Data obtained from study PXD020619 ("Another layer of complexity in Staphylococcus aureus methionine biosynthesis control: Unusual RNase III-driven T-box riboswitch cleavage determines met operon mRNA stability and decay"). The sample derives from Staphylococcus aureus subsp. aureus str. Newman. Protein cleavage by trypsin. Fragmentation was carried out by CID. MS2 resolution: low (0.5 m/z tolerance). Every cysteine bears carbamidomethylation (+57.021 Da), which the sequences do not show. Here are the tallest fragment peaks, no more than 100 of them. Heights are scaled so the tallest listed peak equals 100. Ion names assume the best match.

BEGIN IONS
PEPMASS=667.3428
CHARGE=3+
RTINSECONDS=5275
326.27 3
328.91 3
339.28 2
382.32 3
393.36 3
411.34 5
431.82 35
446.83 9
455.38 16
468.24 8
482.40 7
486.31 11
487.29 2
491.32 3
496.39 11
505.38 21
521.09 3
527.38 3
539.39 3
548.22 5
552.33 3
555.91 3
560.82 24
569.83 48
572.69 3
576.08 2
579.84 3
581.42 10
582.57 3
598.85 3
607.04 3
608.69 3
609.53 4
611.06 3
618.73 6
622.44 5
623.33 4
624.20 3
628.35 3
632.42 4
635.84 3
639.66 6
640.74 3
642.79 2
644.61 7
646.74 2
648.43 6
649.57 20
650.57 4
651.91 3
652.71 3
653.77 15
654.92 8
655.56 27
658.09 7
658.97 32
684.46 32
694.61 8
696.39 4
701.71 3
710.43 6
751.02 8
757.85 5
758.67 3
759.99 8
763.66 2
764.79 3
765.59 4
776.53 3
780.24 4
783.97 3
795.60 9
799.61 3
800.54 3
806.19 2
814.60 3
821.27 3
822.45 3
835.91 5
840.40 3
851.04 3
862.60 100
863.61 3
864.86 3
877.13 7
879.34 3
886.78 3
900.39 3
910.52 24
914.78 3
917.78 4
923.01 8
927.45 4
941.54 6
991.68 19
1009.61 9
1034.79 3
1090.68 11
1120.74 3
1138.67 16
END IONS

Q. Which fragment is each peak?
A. y8 at 862.60; b10 2+ at 569.83; y8 2+ at 431.82; y12 2+ at 658.97; b6 at 684.46; b10-H2O 2+ at 560.82; b8 at 910.52; b9 2+ at 505.38; y9 at 991.68; b10 at 1138.67; b12 2+ at 653.77; y9 2+ or b9-H2O 2+ at 496.39; y10 at 1090.68; b4 at 486.31; y5 at 581.42; b15 2+ at 795.60; b9 at 1009.61; b4-H2O at 468.24; y6 at 694.61; y4 at 482.40; y3 at 411.34; y7 at 765.59; y8 iso1 at 863.61; y3-H2O at 393.36; y5 iso1 at 582.57; b3 at 339.28; b4 iso1 at 487.29

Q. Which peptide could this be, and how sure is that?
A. NHSFPTPEVEPAIVAYTK
Posterior probability: 99%